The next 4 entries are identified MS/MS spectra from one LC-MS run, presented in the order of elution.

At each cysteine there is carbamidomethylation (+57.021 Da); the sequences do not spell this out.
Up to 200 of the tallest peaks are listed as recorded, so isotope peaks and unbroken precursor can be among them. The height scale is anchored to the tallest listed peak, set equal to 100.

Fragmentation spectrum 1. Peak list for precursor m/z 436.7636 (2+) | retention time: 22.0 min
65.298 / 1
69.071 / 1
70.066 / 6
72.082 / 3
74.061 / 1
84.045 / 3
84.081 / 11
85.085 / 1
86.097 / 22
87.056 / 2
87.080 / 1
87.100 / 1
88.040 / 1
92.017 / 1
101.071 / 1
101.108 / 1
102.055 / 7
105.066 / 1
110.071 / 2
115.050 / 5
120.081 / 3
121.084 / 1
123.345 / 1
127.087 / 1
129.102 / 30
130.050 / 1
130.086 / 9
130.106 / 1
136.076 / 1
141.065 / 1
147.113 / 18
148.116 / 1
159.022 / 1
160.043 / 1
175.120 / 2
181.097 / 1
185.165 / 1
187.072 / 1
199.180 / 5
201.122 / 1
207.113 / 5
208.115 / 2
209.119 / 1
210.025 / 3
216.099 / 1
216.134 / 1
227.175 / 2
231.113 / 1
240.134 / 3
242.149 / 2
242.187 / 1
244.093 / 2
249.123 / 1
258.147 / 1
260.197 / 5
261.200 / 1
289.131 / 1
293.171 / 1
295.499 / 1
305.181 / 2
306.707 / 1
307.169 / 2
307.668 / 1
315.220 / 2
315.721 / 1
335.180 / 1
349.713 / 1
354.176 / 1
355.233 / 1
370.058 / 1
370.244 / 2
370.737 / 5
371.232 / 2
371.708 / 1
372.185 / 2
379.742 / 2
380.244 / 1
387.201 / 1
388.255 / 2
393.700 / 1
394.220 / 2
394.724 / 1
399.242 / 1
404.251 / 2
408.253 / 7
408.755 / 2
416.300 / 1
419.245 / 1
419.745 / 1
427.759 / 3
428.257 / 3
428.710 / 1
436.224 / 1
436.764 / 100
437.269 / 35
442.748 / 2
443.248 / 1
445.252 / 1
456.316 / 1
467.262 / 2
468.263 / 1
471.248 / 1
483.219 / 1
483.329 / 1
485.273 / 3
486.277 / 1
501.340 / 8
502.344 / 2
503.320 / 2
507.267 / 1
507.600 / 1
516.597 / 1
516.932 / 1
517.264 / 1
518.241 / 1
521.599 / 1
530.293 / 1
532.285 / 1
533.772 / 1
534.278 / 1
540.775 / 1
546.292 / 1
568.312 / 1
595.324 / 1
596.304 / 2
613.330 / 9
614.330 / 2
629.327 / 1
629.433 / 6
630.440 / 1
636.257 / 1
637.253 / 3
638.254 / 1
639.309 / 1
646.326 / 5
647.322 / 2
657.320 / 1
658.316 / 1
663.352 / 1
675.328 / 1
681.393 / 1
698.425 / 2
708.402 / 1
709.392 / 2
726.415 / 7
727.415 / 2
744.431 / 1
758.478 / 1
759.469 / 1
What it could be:
- GGEKLQIK: almost certain
Protein match: Double-stranded RNA-specific adenosine deaminase (ADAR, P55265)
Marked peaks: p^2+ 436.764, p^2+ isotope 437.269, y_1-H2O 129.102, immonium L/I 86.097, y_1 147.113, immonium K-NH3 84.081, b_6 613.330, y_1-NH3 130.086, y_4 501.340, immonium E 102.055, b_7 726.415, y_7^2+ 408.253, y_5 629.433, b_2 115.050, y_2 260.197, y_6-H2O^2+ 370.737, p-H2O^2+ 427.759, b_5 485.273, immonium E-H2O 84.045, p-H2O^2+ isotope 428.257, internal EK-H2O 240.134, a_2 87.056, y_5^2+ 315.220, y_3 388.255, b_5-H2O 467.262, y_7^2+ isotope 408.755, b_6 isotope 614.330, internal LQ 242.149, b_7 isotope 727.415, b_6^2+ 307.169, y_6^2+ 379.742, y_3-NH3 371.232, y_3-H2O 370.244, b_6-NH3 596.304, a_7 698.425, b_3 244.093, b_4 372.185, b_7-NH3 709.392, y_4 isotope 502.344, y_6 758.478, y_5 isotope 630.440, y_1-H2O isotope 130.106, b_6-H2O 595.324, b_7-H2O 708.402, internal LQI 355.233, y_2-H2O 242.187, immonium K 101.108, y_6^2+ isotope 380.244, y_4-H2O 483.329, immonium Q 101.071, internal GE 187.072, immonium L/I isotope 87.100, y_2 isotope 261.200, b_4-H2O 354.176, y_5^2+ isotope 315.721, b_5 isotope 486.277, y_5-NH3^2+ 306.707, b_6^2+ isotope 307.668, y_1 isotope 148.116, immonium K-NH3 isotope 85.085, a_3 216.099, internal EK 258.147, b_5-H2O isotope 468.263

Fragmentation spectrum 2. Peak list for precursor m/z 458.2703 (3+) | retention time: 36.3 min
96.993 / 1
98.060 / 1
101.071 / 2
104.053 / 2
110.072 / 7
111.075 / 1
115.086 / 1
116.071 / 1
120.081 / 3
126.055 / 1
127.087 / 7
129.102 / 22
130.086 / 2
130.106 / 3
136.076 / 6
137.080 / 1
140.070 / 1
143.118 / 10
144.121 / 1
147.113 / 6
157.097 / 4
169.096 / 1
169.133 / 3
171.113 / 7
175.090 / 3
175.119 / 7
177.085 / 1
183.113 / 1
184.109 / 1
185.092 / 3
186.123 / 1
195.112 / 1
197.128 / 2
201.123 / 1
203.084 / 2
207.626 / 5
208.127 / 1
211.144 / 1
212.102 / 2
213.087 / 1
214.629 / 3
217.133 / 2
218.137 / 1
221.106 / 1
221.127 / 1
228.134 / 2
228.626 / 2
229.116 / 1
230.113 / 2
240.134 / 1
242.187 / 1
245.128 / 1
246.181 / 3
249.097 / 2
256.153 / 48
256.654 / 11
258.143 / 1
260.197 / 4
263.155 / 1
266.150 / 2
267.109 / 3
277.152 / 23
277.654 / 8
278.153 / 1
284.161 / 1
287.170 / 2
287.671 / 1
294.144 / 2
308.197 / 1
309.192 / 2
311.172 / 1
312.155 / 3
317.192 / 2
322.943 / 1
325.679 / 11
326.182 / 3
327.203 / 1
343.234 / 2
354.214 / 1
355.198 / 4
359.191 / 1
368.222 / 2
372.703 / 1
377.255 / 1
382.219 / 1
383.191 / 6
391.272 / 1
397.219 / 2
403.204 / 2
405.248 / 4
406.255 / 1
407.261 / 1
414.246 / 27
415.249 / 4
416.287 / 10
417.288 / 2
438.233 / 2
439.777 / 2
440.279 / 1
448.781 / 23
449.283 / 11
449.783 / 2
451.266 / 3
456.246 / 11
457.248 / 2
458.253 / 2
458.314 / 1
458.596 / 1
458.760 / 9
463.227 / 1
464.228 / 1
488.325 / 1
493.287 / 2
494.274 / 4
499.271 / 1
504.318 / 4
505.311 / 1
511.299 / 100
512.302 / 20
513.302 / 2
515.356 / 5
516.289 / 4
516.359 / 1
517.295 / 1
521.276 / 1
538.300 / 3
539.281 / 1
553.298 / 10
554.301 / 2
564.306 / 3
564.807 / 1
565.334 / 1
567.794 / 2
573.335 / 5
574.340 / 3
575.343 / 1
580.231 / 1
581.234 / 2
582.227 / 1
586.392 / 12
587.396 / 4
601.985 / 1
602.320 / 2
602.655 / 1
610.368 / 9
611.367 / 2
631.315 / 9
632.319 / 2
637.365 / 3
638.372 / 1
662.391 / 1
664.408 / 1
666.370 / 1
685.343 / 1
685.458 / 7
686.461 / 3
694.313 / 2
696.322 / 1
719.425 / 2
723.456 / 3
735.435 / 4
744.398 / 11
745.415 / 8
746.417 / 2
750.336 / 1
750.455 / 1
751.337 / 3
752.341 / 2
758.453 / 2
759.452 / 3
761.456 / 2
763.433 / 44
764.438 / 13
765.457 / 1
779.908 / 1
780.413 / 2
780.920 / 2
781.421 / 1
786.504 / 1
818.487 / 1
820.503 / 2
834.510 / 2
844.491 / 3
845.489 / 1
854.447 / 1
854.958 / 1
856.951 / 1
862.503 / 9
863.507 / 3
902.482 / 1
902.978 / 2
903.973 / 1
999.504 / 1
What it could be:
- KETPPPLVPPAAR: almost certain
Protein match: Methylosome protein WDR77 (WDR77, Q9BQA1)
Marked peaks: y_5 511.299, y_5^2+ 256.153, b_7 763.433, y_4 414.246, b_5^2+ 277.152, y_5 isotope 512.302, b_7 isotope 764.438, b_4 456.246, b_6^2+ 325.679, y_5^2+ isotope 256.654, b_5 553.298, y_6 610.368, b_8 862.503, b_5^2+ isotope 277.654, y_1 175.119, y_4^2+ 207.626, internal PPPLV 504.318, a_7 735.435, y_4 isotope 415.249, internal PPPL 405.248, y_5-NH3 494.274, y_7 723.456, b_8-H2O 844.491, b_6^2+ isotope 326.182, b_8 isotope 863.507, internal VP-CO 169.133, b_4 isotope 457.248, y_8 820.503, internal PPA 266.150, a_8 834.510, b_4^2+ 228.626, b_5 isotope 554.301, y_6 isotope 611.367, y_4-NH3 397.219, y_5 2nd isotope 513.302, b_4-H2O 438.233, y_3 317.192, internal VP 197.128, b_7^2+ 382.219, internal PP 195.112, b_2-H2O 240.134, b_3 359.191, internal PPL 308.197, y_4^2+ isotope 208.127, b_2 258.143, b_8-H2O isotope 845.489, b_5^2+ 2nd isotope 278.153, internal PPPL isotope 406.255, internal PA 169.096, internal PL 211.144

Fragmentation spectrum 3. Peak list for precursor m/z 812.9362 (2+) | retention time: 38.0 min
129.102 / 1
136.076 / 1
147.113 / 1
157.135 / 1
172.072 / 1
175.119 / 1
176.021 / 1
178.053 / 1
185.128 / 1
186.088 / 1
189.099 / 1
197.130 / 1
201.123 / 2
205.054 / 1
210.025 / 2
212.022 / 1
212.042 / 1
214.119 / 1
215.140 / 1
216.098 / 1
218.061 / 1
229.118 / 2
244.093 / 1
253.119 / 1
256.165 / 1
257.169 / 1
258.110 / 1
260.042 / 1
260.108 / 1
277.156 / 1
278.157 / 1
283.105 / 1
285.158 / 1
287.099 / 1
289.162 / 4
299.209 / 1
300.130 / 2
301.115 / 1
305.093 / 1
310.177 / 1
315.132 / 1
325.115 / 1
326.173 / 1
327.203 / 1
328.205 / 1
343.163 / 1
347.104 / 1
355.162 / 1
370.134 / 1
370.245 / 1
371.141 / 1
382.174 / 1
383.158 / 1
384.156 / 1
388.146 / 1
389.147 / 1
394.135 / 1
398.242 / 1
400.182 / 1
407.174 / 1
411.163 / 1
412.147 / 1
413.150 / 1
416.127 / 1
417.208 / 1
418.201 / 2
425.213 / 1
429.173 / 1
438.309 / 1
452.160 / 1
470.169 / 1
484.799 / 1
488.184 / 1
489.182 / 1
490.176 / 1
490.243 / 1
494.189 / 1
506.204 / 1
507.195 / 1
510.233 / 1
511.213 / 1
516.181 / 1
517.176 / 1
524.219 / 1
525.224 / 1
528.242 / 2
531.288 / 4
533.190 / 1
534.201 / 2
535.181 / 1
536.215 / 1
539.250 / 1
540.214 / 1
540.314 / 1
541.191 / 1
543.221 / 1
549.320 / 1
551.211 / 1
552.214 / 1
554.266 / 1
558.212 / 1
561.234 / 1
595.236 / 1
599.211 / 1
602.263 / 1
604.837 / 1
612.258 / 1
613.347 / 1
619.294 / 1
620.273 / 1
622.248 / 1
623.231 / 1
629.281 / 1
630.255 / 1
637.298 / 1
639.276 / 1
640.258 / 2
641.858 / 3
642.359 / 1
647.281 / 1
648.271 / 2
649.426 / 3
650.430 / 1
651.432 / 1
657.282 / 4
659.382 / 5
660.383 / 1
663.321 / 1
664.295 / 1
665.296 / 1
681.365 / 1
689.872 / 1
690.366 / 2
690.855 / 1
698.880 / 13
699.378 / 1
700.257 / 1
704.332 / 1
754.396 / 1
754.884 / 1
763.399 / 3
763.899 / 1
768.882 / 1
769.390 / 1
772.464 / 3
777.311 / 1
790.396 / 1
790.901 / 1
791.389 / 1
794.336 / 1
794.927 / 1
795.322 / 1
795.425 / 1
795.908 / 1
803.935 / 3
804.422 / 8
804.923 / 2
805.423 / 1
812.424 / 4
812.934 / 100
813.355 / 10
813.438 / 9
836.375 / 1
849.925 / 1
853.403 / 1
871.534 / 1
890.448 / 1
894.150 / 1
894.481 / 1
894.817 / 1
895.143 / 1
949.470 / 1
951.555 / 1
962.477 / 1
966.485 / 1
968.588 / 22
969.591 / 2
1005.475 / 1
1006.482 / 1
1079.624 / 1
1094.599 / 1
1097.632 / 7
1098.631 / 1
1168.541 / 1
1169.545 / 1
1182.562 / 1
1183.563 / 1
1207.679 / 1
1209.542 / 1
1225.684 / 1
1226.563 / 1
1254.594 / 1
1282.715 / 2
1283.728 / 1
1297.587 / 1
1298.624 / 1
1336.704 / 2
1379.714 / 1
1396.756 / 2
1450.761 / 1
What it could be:
- VENGQEPVIKLENR: almost certain
Protein match: Double-stranded RNA-specific adenosine deaminase (ADAR, P55265)
Marked peaks: p^2+ 812.934, y_8 968.588, y_12^2+ 698.880, p^2+ isotope 813.438, p-NH3^2+ 804.422, y_9 1097.632, y_5 659.382, y_4 531.288, b_6 657.282, y_2 289.162, p-H2O^2+ 803.935, y_13^2+ 763.399, y_11^2+ 641.858, y_6 772.464, y_11 1282.715, y_3 418.201, b_2 229.118, y_12 1396.756, y_8 isotope 969.591, y_12-NH3^2+ 690.366, b_12 1336.704, internal NGQ 300.130, b_6-NH3 640.258, b_5 528.242, a_2 201.123, p-NH3^2+ isotope 804.923, internal ENGQ 429.173, y_12^2+ isotope 699.378, y_8^2+ 484.799, y_10 1225.684, y_1 175.119, b_5-NH3 511.213, b_3 343.163, b_9 966.485, y_13-NH3^2+ 754.884, b_11 1207.679, b_8 853.403, b_4 400.182, y_13-H2O^2+ 754.396, b_6-H2O 639.276, y_10^2+ 613.347, y_9^2+ 549.320, y_7 871.534, internal QEP 355.162, y_11^2+ isotope 642.359, y_13^2+ isotope 763.899, y_8-NH3 951.555, y_9 isotope 1098.631, y_9-H2O^2+ 540.314, internal ENG-H2O 283.105, internal QE 258.110, internal GQE 315.132, b_5-H2O 510.233, y_10-NH3^2+ 604.837, internal GQ 186.088, internal PV 197.130, b_9-NH3 949.470, internal PVIK 438.309, internal EPV 326.173, internal EN 244.093, b_13 1450.761, b_8-NH3 836.375, b_4-NH3 383.158, internal ENG 301.115, p-NH3^2+ 2nd isotope 805.423, y_11 isotope 1283.728, internal NG 172.072, y_12-NH3 1379.714, y_5 isotope 660.383, y_12-H2O^2+ 689.872, b_4-H2O 382.174, y_9-H2O 1079.624, internal EN-CO 216.098

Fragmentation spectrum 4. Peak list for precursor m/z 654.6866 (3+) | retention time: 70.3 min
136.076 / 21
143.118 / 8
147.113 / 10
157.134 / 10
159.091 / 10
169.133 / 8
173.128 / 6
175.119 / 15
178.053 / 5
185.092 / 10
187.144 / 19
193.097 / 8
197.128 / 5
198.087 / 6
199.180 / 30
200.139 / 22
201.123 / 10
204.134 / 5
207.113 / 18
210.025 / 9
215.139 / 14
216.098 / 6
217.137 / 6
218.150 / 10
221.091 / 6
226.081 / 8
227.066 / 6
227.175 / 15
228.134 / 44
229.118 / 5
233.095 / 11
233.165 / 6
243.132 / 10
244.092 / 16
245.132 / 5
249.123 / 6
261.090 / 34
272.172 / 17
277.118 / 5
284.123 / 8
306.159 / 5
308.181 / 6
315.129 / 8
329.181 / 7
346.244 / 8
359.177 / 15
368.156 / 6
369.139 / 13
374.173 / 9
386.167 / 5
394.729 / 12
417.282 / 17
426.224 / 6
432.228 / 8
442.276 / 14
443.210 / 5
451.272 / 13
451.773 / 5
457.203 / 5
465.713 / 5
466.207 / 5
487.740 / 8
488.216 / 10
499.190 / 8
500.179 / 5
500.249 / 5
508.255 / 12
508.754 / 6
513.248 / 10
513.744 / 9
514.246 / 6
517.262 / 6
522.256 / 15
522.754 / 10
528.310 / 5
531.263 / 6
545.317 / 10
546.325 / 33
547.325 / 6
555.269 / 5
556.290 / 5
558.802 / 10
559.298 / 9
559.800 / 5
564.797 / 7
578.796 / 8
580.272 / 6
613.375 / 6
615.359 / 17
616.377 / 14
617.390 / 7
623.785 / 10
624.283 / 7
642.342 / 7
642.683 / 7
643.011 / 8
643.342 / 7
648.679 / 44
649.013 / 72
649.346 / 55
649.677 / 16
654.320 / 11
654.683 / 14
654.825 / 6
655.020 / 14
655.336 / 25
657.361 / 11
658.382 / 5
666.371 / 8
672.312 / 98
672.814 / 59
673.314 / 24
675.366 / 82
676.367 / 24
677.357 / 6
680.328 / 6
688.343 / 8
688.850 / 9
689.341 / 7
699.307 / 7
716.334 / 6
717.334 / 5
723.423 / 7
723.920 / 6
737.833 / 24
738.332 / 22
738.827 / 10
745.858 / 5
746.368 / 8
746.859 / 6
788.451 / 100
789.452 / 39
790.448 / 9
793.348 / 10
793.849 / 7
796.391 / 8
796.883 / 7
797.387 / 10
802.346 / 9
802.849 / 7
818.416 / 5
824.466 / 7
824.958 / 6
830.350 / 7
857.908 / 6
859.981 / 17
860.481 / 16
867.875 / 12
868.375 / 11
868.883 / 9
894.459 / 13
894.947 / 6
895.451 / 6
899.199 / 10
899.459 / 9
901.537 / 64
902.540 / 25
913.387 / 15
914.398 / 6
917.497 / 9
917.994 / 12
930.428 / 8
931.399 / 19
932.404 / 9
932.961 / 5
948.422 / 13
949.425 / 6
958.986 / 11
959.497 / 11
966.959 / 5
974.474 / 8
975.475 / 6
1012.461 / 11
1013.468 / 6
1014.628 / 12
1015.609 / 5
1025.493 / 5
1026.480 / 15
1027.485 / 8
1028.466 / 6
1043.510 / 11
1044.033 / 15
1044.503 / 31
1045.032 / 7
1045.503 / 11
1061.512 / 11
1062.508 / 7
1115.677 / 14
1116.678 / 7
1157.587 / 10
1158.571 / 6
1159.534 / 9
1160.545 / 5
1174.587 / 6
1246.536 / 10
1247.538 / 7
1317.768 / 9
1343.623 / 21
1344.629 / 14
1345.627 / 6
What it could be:
- QDAAMKAMTILLEEAKAK: almost certain
Protein match: Double-stranded RNA-specific adenosine deaminase (ADAR, P55265)
Marked peaks: y_7 788.451, y_6 675.366, p-NH3^3+ 649.013, y_8 901.537, p-NH3^3+ isotope 649.346, p-H2O^3+ 648.679, y_7 isotope 789.452, y_5 546.325, internal IL-CO 199.180, y_8 isotope 902.540, y_6 isotope 676.367, y_2-H2O 200.139, internal TI-CO 187.144, b_9-NH3 931.399, y_16^2+ 859.981, y_4 417.282, y_16^2+ isotope 860.481, p-NH3^3+ 2nd isotope 649.677, b_2 244.092, b_10-H2O^2+ 522.256, internal IL 227.175, p^3+ isotope 655.020, p^3+ 654.683, internal TI 215.139, y_10 1115.677, y_8^2+ 451.272, b_4-NH3 369.139, b_9 948.422, y_7^2+ 394.729, y_17^2+ isotope 917.994, y_9 1014.628, y_6-H2O 657.361, b_10 1061.512, b_10-H2O 1043.510, internal MT 233.095, b_10-H2O^2+ isotope 522.754, y_1 147.113, y_2-NH3 201.123, internal LE 243.132, y_2 218.150, b_9-NH3 isotope 932.404, b_17-H2O^2+ 899.459, y_7 2nd isotope 790.448, y_17^2+ 917.497, b_3 315.129, y_3 346.244, internal KAMT 432.228, b_5-H2O 499.190, b_11-H2O^2+ 578.796, b_2-H2O 226.081, b_9-H2O 930.428, a_7 688.343, y_10 isotope 1116.678, b_7-NH3 699.307, y_13^2+ 723.423, y_6-H2O^2+ 329.181, b_10 isotope 1062.508, y_15^2+ 824.466, b_8-NH3 830.350, a_7 isotope 689.341, b_11 1174.587, b_2-NH3 227.066, b_4-H2O 368.156, y_5 isotope 547.325, b_9 isotope 949.425, b_7 716.334, b_10^2+ 531.263, a_2 216.098, y_13^2+ isotope 723.920, y_5-H2O 528.310, internal LEEA 443.210, y_8^2+ isotope 451.773, b_9-H2O^2+ 465.713, b_7 isotope 717.334, b_9-NH3^2+ 466.207, b_4 386.167, internal TI-H2O 197.128, b_5-NH3 500.179

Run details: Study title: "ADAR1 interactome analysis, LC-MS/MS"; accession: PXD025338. The sample is from Homo sapiens. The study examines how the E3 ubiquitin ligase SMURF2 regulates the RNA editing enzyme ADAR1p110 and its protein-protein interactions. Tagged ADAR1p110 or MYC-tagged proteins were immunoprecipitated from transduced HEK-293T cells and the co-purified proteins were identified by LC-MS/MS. Experimental condition: strain: HEK-293T; material: cells. Proteins were cut into peptides with trypsin. Instrument used: Q Exactive. Fragmentation used: HCD.